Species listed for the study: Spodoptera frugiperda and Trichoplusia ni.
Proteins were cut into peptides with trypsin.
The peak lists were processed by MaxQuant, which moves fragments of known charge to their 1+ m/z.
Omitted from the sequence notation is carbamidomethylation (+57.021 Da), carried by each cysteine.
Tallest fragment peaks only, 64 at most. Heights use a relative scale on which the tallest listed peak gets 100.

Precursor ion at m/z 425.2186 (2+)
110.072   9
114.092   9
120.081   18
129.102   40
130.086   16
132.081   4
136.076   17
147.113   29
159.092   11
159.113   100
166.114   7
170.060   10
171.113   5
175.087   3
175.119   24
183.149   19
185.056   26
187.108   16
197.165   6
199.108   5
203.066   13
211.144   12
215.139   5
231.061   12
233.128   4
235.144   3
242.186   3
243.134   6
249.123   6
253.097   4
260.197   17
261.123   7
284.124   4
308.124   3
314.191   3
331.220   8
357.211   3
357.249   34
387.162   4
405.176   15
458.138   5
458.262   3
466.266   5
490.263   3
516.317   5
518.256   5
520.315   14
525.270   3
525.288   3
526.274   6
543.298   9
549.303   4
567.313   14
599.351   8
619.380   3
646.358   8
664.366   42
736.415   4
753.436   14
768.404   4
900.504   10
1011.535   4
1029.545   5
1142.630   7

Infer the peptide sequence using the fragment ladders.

Given a precursor m/z of 425.2186 and a charge of 2+, the neutral mass equals 848.423 Da.

y fragments, read from the C-terminus, starting with one water and one proton (19.018):
y1 147.113: +128.095 = K
y2 260.197: +113.084 = L/I
y3 357.249: +97.052 = P
y4 520.315: +163.066 = Y
y5 619.380: +99.065 = V
Delta (MH+ - last y): 230.05 = maybe D + D

That gives [gap 230.05]VYPLK; these steps do not settle the rest. L is written for L/I.

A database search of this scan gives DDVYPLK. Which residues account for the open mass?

DD weighs 230.054, for the gap of 230.05.
Calculated mass 848.428 Da; observed 848.423 Da.

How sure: highly likely, 90%
Peak annotations: [(147.11, "y1"), (260.20, "y2"), (357.25, "y3"), (520.32, "y4"), (619.38, "y5"), (231.06, "b2"), (129.10, "y1-H2O"), (130.09, "y1-NH3"), (242.19, "y2-H2O"), (203.07, "a2"), (136.08, "Y immonium")]